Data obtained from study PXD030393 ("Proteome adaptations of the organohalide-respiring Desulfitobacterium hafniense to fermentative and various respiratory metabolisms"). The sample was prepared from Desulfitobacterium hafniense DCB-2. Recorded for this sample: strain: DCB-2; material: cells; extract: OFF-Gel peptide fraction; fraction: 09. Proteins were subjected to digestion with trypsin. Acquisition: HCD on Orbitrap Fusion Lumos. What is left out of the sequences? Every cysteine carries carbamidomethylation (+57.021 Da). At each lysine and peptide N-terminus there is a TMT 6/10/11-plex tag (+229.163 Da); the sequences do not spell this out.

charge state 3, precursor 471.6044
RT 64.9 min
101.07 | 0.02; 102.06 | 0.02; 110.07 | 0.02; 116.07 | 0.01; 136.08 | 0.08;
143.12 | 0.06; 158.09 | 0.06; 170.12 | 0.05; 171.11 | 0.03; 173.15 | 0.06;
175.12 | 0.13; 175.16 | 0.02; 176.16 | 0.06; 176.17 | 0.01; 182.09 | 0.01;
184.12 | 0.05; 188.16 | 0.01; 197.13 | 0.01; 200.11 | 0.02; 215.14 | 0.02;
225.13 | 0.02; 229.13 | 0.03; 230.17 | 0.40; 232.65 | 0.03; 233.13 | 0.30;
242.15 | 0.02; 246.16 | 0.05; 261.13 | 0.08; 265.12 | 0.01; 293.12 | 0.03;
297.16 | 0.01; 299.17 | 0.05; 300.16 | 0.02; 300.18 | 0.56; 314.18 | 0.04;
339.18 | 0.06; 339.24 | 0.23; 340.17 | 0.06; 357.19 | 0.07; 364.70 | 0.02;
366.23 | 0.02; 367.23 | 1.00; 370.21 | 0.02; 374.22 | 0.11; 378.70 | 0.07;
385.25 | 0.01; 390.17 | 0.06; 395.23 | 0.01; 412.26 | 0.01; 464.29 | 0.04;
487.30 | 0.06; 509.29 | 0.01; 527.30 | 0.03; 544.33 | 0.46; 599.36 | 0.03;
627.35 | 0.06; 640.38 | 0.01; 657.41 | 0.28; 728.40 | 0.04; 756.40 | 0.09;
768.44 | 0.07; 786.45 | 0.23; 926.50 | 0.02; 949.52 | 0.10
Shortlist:
1. HPYELGIQAR (prob. 99%)
Elemental formula: C61[13C]4H102N17[15N]O17
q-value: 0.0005
From protein: Cob(I)alamin adenosyltransferase (Dhaf_3008, B8FYV8)
Neutral mass: 1411.791 Da
Order taken from the database: none
Ions assigned:
- Q immonium, 101.07
- E immonium, 102.06
- H immonium, 110.07
- Y immonium, 136.08
- internal LG-CO, 143.12
- y1-NH3, 158.09
- internal LG, 171.11
- y1, 175.12
- b1++, 184.12
- internal QA, 200.11
- y2-NH3, 229.13
- intact tag, 230.17
- b2++, 232.65
- internal PY-CO, 233.13
- internal IQ, 242.15
- y2, 246.16
- internal PY, 261.13
- internal YE-CO, 265.12
- internal YE, 293.12
- internal GIQ, 299.17
- internal ELG, 300.16
- b3++, 314.18
- a1, 339.24
- y3-NH3, 357.19
- b1, 367.23
- internal GIQA, 370.21
- y3, 374.22
- b4++, 378.70
- internal PYE, 390.17
- internal LGIQ, 412.26
- b2, 464.29
- y4, 487.30
- y5-NH3, 527.30
- y5, 544.33
- a3, 599.36
- b3, 627.35
- y6-NH3, 640.38
- y6, 657.41
- a4, 728.40
- b4, 756.40
- y7-H2O, 768.44
- y7, 786.45
- b6, 926.50
- y8, 949.52